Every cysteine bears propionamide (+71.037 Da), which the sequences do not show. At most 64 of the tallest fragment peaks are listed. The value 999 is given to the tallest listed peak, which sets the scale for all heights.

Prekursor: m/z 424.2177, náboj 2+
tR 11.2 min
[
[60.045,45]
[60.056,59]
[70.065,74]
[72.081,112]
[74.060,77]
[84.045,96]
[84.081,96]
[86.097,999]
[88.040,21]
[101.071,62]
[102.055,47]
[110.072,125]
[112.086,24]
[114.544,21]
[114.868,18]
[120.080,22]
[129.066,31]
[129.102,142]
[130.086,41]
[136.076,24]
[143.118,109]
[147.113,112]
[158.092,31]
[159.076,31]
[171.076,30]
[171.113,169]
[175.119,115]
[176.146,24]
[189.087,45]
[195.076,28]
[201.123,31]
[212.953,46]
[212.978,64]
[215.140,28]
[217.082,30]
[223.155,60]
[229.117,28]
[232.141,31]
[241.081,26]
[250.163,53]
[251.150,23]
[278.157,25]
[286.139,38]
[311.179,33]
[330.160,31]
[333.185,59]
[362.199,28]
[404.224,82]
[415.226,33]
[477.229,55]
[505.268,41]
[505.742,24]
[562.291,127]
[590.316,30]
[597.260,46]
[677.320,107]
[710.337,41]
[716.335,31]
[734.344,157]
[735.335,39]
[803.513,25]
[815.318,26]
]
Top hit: LGDGTAGTR, probability 0.99
Calculated monoisotopic mass: 846.4195 Da | Precursor error: +1.5 ppm | Species: Bos taurus | Measured neutral mass: 846.421 Da | Order taken from the database: G7-T8
Annotated peaks: 86.097 (imm(L/I)) | 171.113 (b2) | 734.344 (y8) | 562.291 (y6) | 175.119 (y1) | 143.118 (a2) | 677.320 (y7) | 404.224 (y4) | 74.060 (imm(T)) | 101.071 (internal AG-28) | 333.185 (y3) | 505.268 (y5) | 286.139 (b3) | 159.076 (internal GT) | 158.092 (y1-17) | 330.160 (y7-18^2) | 716.335 (y8-18) | 129.066 (internal AG) | 112.086 (imm(R-17)) | 88.040 (imm(D))

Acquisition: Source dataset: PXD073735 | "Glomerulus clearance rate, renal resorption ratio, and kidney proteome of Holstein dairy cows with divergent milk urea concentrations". The biological source of the sample is Bos taurus. Sample details: strain: German Holstein; material: kidney cortex and medulla; medium: total mixed ration, 15% crude protein. Proteins were cut into peptides with trypsin. Source instrument: Q Exactive HF.